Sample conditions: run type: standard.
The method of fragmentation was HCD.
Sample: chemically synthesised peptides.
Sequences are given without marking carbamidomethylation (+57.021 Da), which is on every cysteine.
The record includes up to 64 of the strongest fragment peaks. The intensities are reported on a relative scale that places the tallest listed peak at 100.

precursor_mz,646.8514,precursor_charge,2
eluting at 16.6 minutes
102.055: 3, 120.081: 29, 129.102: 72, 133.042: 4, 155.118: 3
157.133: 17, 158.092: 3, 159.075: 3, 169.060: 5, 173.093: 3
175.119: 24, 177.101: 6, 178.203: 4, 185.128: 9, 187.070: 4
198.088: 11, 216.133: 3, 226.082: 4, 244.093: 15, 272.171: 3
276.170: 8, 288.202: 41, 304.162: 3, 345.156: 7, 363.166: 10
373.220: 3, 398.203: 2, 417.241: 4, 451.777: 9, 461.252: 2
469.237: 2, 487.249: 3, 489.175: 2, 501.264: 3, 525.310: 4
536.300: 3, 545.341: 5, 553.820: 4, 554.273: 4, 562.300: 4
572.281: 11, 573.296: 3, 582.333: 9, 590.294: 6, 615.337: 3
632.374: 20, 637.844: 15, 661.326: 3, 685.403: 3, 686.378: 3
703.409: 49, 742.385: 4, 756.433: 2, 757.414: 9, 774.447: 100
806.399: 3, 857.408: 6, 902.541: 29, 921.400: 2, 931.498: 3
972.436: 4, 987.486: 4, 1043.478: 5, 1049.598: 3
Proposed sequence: EGGFKAASKEIR - almost certain, 99%
Monoisotopic mass: 1291.6884 Da; Mass error: -0.2 ppm; Matched intensity: 68%; Cleavages seen: 11 of 11; Neutral mass: 1291.688 Da
Explained peaks: {"774.447": "y7", "703.409": "y6", "288.202": "y2", "902.541": "y8", "120.081": "imm F", "175.119": "y1", "632.374": "y5", "244.093": "b3", "637.844": "p-H2O²⁺", "572.281": "b6-H2O", "451.777": "y8²⁺", "582.333": "y11²⁺", "757.414": "y7-NH3", "276.170": "internal-FK", "590.294": "b6", "545.341": "y4", "169.060": "b2-H2O", "525.310": "y9²⁺", "226.082": "b3-H2O", "553.820": "y10²⁺", "417.241": "y3", "987.486": "b10-H2O", "562.300": "a6", "187.070": "b2", "686.378": "y6-NH3", "1049.598": "y9", "158.092": "y1-NH3", "216.133": "internal-SK", "102.055": "a1", "685.403": "y6-H2O", "661.326": "b7", "159.075": "a2", "756.433": "y7-H2O"}